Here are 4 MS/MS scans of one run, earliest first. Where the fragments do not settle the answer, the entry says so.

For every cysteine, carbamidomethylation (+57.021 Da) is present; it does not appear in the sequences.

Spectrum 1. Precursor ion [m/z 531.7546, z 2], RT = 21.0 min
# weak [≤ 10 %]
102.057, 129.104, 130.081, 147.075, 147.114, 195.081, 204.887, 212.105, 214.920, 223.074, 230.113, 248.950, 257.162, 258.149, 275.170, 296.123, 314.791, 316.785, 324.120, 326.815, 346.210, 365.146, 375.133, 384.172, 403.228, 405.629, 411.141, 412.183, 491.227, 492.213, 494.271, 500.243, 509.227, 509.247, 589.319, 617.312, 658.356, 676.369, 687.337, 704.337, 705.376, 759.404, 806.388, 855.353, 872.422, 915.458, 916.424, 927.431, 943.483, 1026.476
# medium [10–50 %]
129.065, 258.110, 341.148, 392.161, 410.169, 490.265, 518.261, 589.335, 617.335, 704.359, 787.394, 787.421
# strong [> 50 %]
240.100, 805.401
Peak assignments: 147.11 y1; 275.17 y2; 346.21 y3; 403.23 y4; 518.26 y5; 617.34 y6; 704.36 y7; 805.40 y8; 258.11 b2; 129.10 y1-H2O; 257.16 y2-H2O; 258.15 y2-NH3; 500.24 y5-H2O; 687.34 y7-NH3; 787.39 y8-H2O; 915.46 y9-H2O; 916.42 y9-NH3; 240.10 b2-H2O; 341.15 b3-H2O; 102.06 a1; 230.11 a2; 129.07 GA internal
Likeliest peptide: EQTSVS[Formyl]GAQK (0.45); else EQTS[Formyl]VSGAQK (0.45)
The site of the modification is ambiguous.
Observed mass: 1061.495 Da

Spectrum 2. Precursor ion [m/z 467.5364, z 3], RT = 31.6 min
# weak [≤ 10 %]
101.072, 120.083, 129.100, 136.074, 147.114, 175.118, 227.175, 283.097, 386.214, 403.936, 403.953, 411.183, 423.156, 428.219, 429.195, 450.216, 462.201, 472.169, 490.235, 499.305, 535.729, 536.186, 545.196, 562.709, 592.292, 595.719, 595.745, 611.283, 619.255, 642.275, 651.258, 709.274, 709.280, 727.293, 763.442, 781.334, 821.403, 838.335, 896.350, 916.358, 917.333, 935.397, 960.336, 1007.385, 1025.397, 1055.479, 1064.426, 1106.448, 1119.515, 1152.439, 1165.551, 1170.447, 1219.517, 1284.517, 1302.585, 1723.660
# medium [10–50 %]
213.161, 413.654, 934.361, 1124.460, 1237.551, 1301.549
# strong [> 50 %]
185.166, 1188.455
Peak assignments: 175.12 y1; 450.22 y3; 423.16 y6²⁺; 960.34 y7; 545.20 y8²⁺; 1188.46 y9; 1301.55 y10; 213.16 b2; 709.27 b6; 386.21 y3-CH4SO; 896.35 y7-CH4SO; 472.17 y7-NH3²⁺; 536.19 y8-H2O²⁺; 1124.46 y9-CH4SO; 1170.45 y9-H2O; 1284.52 y10-NH3; 642.28 y10-H2O²⁺; 185.17 a2; 101.07 imm. Q
Likeliest peptide: VLVEDDEIM[Oxidation]QR with a calcium ion in place of two protons (+37.947 Da) (unlocalised) (0.90)
Observed mass: 1399.587 Da

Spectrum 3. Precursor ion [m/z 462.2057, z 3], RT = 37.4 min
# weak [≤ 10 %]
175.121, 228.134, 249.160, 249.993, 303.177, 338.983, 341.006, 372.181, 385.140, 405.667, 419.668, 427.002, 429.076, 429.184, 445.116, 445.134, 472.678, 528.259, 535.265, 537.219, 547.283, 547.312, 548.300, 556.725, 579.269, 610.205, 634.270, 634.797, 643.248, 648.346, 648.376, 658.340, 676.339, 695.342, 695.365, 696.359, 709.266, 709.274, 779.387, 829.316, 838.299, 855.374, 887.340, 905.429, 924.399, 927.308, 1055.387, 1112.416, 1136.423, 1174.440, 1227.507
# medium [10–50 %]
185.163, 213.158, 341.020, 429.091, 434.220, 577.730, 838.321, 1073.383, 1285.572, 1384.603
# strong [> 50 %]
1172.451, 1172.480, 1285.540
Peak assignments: 175.12 y1; 303.18 y2; 434.22 y3; 547.31 y4; 676.34 y5; 829.32 y6; 472.68 y7²⁺; 1073.38 y8; 1172.45 y9; 1285.54 y10; 429.18 y10³⁺; 213.16 b2; 709.27 b6; 838.32 b7; 658.34 y5-H2O; 927.31 y7-NH3; 1055.39 y8-H2O; 577.73 y9-H2O²⁺; 634.27 y10-H2O²⁺; 185.16 a2; 1384.60 precursor
Likeliest peptide: VLVEDDEIMQR + a calcium ion in place of two protons (+37.947 Da) (site open) (0.90)
Observed mass: 1383.595 Da

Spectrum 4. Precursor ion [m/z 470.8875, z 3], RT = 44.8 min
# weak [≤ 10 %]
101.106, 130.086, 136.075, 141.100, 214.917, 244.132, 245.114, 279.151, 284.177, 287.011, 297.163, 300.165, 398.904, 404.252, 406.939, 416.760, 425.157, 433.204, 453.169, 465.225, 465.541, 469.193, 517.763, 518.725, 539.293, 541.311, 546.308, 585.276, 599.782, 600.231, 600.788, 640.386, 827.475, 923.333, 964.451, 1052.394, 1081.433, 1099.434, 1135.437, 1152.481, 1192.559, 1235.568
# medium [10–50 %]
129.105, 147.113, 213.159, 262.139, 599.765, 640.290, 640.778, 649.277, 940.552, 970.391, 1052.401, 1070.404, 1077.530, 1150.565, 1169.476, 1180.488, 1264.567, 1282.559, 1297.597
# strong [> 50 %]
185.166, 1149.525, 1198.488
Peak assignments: 147.11 y1; 262.14 y2; 970.39 y7; 1099.43 y8; 1198.49 y9; 599.77 y9²⁺; 1297.60 y10; 213.16 b2; 1149.53 b9; 1264.57 b10; 130.09 y1-NH3; 244.13 y2-H2O; 245.11 y2-NH3; 1081.43 y8-H2O; 1180.49 y9-H2O; 640.29 y10-H2O²⁺; 640.78 y10-NH3²⁺; 185.17 a2; 101.11 imm. K
Likeliest peptide: LVVEWQLQDDK and a calcium ion in place of two protons (+37.947 Da), position not fixed by the fragments (0.90)
Observed mass: 1409.641 Da

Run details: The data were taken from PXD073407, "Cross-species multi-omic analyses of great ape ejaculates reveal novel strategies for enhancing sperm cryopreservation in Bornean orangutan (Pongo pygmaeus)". The study's record names Pan troglodytes and Pongo pygmaeus. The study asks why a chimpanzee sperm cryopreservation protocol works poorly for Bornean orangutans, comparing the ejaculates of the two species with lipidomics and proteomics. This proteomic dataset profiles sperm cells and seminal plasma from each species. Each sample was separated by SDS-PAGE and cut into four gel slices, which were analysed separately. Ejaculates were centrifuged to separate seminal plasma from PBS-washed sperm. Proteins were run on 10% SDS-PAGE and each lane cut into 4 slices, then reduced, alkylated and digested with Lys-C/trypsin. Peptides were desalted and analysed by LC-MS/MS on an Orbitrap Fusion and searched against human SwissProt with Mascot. Recorded for this sample: material: seminal plasma. The protease here was trypsin. Acquired on Orbitrap Fusion.